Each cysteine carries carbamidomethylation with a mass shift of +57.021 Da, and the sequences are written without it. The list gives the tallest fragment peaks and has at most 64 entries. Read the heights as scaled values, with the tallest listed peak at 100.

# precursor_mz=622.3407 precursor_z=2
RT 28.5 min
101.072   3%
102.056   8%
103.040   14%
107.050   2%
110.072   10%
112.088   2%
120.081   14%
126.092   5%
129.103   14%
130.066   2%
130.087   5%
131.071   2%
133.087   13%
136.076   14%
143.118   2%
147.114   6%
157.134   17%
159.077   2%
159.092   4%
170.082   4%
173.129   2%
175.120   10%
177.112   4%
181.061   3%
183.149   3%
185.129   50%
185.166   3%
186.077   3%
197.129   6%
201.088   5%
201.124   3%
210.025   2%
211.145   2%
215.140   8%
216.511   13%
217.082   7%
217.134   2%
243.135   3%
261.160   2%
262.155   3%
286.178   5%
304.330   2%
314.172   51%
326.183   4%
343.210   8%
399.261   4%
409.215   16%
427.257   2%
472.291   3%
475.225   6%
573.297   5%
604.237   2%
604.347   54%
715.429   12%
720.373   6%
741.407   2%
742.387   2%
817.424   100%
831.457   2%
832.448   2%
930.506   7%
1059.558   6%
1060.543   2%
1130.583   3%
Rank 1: LAELELWK[+86.0004]R
Confidence: uncertain
Peak labels: imm E (102.056); imm R-NH3 (112.088); a2 (157.134); imm W (159.092); y1 (175.120); b2 (185.129); int(AE) (201.088); int(EL-CO) (215.140); int(EL) (243.135); a3 (286.178); b3 (314.172); a4 (399.261); y5²⁺ (409.215); b4 (427.257); y5 (817.424); y6 (930.506); y7 (1059.558); y8 (1130.583)

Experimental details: Digestion was done with trypsin. Fragmentation by HCD; spectra measured on Q Exactive Plus.